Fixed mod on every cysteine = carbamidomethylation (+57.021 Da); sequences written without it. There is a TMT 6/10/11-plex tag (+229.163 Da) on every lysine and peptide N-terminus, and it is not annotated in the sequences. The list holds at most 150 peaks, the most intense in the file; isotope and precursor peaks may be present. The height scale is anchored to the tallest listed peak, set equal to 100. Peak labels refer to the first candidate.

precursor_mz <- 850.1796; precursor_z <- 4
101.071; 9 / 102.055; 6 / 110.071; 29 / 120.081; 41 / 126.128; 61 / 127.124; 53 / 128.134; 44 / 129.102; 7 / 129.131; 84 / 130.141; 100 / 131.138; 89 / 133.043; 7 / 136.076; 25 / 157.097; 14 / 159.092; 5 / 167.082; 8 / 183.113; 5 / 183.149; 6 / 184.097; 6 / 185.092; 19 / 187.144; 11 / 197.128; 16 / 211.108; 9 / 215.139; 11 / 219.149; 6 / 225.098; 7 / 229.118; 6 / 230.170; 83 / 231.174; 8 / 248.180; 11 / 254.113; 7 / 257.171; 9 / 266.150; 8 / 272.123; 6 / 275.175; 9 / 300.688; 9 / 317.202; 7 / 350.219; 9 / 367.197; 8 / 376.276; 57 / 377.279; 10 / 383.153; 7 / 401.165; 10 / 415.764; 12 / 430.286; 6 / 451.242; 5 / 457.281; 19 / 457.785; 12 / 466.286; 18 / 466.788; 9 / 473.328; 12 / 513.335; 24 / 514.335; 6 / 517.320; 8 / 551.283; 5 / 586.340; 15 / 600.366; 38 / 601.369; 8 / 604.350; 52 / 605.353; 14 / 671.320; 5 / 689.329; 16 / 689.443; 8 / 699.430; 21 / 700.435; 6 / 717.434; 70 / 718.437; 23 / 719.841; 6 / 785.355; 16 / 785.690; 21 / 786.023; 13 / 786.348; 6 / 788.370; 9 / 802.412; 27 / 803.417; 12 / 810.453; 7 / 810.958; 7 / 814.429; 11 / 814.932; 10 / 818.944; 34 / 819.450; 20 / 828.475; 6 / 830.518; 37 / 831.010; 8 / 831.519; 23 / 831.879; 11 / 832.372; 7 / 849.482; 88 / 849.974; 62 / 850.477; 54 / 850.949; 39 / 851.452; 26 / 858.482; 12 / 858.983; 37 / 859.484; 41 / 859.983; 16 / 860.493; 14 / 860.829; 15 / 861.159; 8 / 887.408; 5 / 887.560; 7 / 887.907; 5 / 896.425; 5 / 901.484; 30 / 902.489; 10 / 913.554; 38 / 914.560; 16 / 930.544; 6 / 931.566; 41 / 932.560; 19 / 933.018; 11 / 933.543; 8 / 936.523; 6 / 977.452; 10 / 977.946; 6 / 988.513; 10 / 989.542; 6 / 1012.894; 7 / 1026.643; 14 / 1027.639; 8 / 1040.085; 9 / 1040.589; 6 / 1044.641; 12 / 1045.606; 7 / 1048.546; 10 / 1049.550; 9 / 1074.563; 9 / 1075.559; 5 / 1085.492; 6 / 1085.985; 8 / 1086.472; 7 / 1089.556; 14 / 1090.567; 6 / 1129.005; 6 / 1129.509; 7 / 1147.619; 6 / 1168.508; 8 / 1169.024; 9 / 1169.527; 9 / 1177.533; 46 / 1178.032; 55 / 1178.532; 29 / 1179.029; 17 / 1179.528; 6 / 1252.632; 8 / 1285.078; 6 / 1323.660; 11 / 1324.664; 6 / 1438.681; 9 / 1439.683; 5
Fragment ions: y1 +K at 376.28, y2 +H at 513.34, y2++ at 257.17, y3 +S at 600.37, y3++ at 300.69, y4 +V at 699.43, y4++ at 350.22, y5 +E at 828.48, y6 +C at 988.51, y7 +T at 1089.56, y8 +Y at 1252.63, y9 +A at 1323.66, y10 +D at 1438.68, y10++ at 719.84, y11++ +H at 788.37, y14++ +YQS at 977.45, y16++ +SE at 1085.49, y17++ +S at 1129.01, y18++ +P at 1177.53, y18+++ at 785.36, b1 +S at 317.20, b2 +L at 430.29, b3 +S at 517.32, b4 +S at 604.35, b5 +I at 717.43, b6 +L at 830.52, b7 +T at 931.57, b8 +L at 1044.64, y13-NH3++ at 887.41, y18-NH3++ at 1169.02, b4-H2O at 586.34, b7-H2O at 913.55, b8-H2O at 1026.64, a5 at 689.44, int PS-CO at 157.10, int PS-H2O at 167.08, int PS at 185.09, int LT-CO at 187.14, int LT-H2O at 197.13, int EV-H2O at 211.11, int LT at 215.14, int SH at 225.10, int EV at 229.12, int PSS-H2O at 254.11, int PSS at 272.12, int PSSE at 401.17, immonium Q at 101.07, immonium E at 102.06, immonium H at 110.07, immonium C(cam) at 133.04, immonium Y at 136.08, whole tag at 230.17, reporter at 126.13, reporter at 127.12, reporter at 128.13, reporter at 129.13, reporter at 130.14, reporter at 131.14, whole tag M+1 at 231.17, y1 M+1 at 377.28, y2 M+1 at 514.34, y3 M+1 at 601.37, b4 M+1 at 605.35, y4 M+1 at 700.44, b5 M+1 at 718.44, y18+++ M+1 at 785.69, y18+++ M+2 at 786.02, b6 M+1 at 831.52, y13-NH3++ M+1 at 887.91, b7-H2O M+1 at 914.56, y14++ M+1 at 977.95, b8-H2O M+1 at 1027.64, y16++ M+1 at 1085.99, y7 M+1 at 1090.57, y17++ M+1 at 1129.51, y18-NH3++ M+1 at 1169.53, y18++ M+1 at 1178.03, y18++ M+2 at 1178.53, y18++ M+3 at 1179.03, y9 M+1 at 1324.66, y10 M+1 at 1439.68
Likeliest peptide: SLSSILTLPSSEYQSHDAYTCEVSHK, probability 0.99
Modifications: only the fixed ones
Calculated mass: 3396.6913 Da
Precursor error: -0.6 ppm
Share of listed intensity explained: 62%
Bonds covered: 22 of 25
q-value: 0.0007
Cleavage: one end was not made by the enzyme
Stretches of unproven order: S11-E12, Y13-S15

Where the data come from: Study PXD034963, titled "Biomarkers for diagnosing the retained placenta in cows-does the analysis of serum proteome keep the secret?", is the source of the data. Sample source (organism): Bos taurus. Sample details: material: serum; time: 12-24 h after calving; mixed groups: retained placenta and physiologic puerperium samples plus pooled internal standard. Proteolysis: trypsin. MS/MS acquired on Q Exactive.